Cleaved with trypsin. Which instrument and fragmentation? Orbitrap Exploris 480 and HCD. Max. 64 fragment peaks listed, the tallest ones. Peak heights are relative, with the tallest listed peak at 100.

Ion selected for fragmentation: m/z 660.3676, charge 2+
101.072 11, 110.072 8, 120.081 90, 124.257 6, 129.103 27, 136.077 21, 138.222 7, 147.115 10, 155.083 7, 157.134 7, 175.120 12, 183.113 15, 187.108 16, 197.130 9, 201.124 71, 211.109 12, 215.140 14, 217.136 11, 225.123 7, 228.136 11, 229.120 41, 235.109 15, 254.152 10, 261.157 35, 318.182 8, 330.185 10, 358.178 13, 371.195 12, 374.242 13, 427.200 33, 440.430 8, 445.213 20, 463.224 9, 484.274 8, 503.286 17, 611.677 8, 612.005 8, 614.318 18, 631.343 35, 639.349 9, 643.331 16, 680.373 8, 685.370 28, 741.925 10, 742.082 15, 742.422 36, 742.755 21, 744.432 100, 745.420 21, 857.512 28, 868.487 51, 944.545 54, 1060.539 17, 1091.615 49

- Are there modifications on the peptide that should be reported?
  None to report.

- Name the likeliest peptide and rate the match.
  1. EVFSIIQEINK [firm, 99%]

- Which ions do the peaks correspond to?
  744.432 y6 | 120.081 immonium F | 201.124 a2 | 944.545 y8 | 1091.615 y9 | 229.120 b2 | 261.157 y2 | 631.343 y5 | 857.512 y7 | 129.103 y1-H2O | 445.213 b4-H2O | 614.318 y5-NH3 | 503.286 y4 | 235.109 internal-FS | 374.242 y3 | 358.178 b3-H2O | 371.195 internal-IQE | 211.109 b2-H2O | 228.136 internal-IN | 101.072 immonium Q | 147.115 y1 | 463.224 b4

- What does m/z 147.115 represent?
  It is y1 at m/z 147.115: the last residue (K), charge 1+.

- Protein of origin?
  Amino acid/amide ABC transporter ATP-binding protein 2, HAAT family (TC 3.A.1.4.-) (SAMN02745219_00108, A0A1M6ADK9, Desulfofundulus thermosubterraneus), residues 174 to 184.

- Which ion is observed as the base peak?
  m/z 744.432 is labelled y6, which refers to the last 6 residues (IQEINK), charge 1+.